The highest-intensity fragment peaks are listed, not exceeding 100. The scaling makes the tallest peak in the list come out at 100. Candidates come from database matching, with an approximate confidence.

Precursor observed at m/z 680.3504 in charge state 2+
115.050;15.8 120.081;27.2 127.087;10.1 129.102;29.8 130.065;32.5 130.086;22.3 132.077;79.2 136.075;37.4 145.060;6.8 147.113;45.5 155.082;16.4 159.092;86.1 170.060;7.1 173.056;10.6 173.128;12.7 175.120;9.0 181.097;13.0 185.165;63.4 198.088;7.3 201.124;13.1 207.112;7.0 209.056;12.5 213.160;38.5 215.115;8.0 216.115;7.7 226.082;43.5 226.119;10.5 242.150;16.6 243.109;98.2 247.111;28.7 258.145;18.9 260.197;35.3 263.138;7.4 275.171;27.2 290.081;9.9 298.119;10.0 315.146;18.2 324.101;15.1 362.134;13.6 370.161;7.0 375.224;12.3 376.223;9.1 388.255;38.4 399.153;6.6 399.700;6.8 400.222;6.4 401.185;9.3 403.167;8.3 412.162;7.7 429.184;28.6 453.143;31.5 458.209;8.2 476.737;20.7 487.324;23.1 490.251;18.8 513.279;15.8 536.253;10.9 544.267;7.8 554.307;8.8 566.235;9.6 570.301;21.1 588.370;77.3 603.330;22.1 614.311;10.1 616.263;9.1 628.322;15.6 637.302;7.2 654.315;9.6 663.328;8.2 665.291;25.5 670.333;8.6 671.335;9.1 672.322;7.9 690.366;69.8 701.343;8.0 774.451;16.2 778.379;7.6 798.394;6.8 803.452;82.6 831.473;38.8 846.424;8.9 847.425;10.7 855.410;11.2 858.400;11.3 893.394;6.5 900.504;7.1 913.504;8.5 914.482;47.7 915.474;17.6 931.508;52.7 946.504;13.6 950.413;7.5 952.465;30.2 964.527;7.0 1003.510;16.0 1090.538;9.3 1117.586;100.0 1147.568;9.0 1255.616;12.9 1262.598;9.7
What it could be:
1. NQWQLSLDDLK, 99%
Formula: C60H94N16O20
Explained intensity: 39%
Protein match: 2',3'-cyclic-nucleotide 3'-phosphodiesterase (Cnp, P13233)
Order not fixed by the main ion series: N1-Q2
Marked peaks: 129.10 y1-H2O | 130.09 y1-NH3 | 147.11 y1 | 159.09 imm. W | 215.12 a2 | 226.08 b2-NH3 | 243.11 b2 | 260.20 y2 | 375.22 y3 | 412.16 b3-NH3 | 429.18 b3 | 490.25 y4 | 603.33 y5 | 670.33 b5 | 690.37 y6 | 803.45 y7 | 913.50 y8-H2O | 914.48 y8-NH3 | 931.51 y8 | 1117.59 y9

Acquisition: The biological source of the sample is Rattus norvegicus. Sample details: material: decellularized polycaprolactone fiber reinforced biotube. Digestion enzyme: trypsin. MS2 spectra: HCD, acquired on Orbitrap Fusion.